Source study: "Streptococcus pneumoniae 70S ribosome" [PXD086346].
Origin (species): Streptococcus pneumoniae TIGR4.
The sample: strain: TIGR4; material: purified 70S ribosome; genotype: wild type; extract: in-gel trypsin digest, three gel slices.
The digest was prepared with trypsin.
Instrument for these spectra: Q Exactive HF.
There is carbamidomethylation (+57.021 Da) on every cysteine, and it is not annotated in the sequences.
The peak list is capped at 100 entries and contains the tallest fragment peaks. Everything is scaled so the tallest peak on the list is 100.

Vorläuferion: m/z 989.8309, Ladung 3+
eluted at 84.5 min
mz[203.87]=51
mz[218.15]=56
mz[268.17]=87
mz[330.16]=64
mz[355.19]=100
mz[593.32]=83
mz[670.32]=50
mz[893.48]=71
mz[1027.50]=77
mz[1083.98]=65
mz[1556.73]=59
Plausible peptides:
- ATISVSELLGSESHLYCQVGKDEFVAK	60%
- something unlisted	40%
Ions assigned: 218.15 is y2, 268.17 is b3-H2O, 355.19 is b4-H2O, 593.32 is y5, 893.48 is y8, 1027.50 is y18²⁺